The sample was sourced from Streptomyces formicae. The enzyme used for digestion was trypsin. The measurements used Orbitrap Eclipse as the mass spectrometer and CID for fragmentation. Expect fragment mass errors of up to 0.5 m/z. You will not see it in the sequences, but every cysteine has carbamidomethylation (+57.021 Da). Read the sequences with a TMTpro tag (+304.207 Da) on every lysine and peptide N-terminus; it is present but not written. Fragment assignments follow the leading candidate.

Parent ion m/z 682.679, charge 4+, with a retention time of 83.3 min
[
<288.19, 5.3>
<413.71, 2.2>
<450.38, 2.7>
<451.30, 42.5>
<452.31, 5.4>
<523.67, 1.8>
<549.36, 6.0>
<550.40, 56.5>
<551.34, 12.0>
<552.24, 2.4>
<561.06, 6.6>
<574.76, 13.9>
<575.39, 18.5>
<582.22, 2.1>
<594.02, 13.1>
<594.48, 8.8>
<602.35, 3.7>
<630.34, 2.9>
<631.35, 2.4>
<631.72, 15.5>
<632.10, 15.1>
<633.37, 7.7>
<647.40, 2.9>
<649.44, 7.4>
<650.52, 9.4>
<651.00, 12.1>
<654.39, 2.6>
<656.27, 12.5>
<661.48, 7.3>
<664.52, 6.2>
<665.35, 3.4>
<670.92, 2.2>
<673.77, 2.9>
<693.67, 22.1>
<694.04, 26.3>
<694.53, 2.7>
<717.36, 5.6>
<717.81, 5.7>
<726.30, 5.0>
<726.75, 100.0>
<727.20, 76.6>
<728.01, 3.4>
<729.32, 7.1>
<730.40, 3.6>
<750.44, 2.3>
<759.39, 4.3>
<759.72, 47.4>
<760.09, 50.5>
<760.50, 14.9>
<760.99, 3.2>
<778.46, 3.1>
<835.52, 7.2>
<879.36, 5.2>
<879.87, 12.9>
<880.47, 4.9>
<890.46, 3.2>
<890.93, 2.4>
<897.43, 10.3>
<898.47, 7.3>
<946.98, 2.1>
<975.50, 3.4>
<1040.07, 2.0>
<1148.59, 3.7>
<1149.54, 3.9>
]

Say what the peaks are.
{"451.30": "y1", "550.40": "y2", "649.44": "y3", "778.46": "y4", "835.52": "y5", "631.72": "b12+++", "1040.07": "b14++", "694.04": "b14+++", "727.20": "b15+++", "760.09": "b16+++", "654.39": "b3-H2O", "651.00": "b6++ or b13+++", "452.31": "y1 isotope", "551.34": "y2 isotope"}

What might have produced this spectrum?
THEVKPPAVIVIGEVVK
Match probability: 0.99

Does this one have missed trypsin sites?
The peptide contains none.

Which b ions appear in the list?
b12, b14, b15 and b16.

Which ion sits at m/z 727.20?
For m/z 727.20, the assignment is b15+++: the first 15 residues (THEVKPPAVIVIGEV), charge 3+.